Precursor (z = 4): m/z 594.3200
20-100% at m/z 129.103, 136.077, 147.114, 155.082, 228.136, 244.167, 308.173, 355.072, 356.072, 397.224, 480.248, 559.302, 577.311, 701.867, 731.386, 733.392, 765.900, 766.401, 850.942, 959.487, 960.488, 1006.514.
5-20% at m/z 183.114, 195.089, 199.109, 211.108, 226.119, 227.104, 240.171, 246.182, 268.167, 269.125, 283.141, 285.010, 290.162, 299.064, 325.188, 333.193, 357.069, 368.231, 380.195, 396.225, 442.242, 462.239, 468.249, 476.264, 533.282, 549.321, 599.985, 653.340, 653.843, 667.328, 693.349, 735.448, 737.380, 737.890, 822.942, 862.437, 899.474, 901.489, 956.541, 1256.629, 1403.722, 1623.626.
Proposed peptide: HGIPATPGIGAPGNKPELYEEVK (prob. 99%)
Formula: C107H168N28O33
Theoretical neutral mass: 2373.2329 Da
Precursor error: +7.6 ppm
Matched intensity: 66%
Bond coverage: 15 of 22
Source protein: Vacuolar protein sorting-associated protein 28 homolog (VPS28, Q9UK41)
Observed mass: 2373.251 Da
Residues whose order the peaks leave open: H1-G2, P4-A5, G13-K15, E17-L18, Y19-E21
Peak annotations: 147.114 -> y1; 246.182 -> y2; 667.328 -> y5; 1006.514 -> y8; 653.340 -> y11++; 701.867 -> y12++; 468.249 -> y12+++; 737.380 -> y13++; 765.900 -> y14++; 850.942 -> y16++; 899.474 -> y17++; 599.985 -> y17+++; 195.089 -> b2; 308.173 -> b3; 476.264 -> b5; 577.311 -> b6; 731.386 -> b8; 901.489 -> b10; 733.392 -> b16++; 129.103 -> y1-H2O; 693.349 -> y12-NH3++; 290.162 -> b3-H2O; 559.302 -> b6-H2O; 442.242 -> b10-H2O++; 155.082 -> internal PG; 199.109 -> internal TP; 226.119 -> internal GAP; 227.104 -> internal PE; 228.136 -> internal GIG; 268.167 -> internal GIP; 269.125 -> internal PGN; 283.141 -> internal GAPG; 325.188 -> internal PGIG; 396.225 -> internal PGIGA; 397.224 -> internal PGNK; 136.077 -> Y immonium; 653.843 -> y11++ iso1; 766.401 -> y14++ iso1

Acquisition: Biological source: Homo sapiens. Fragmentation was carried out by HCD.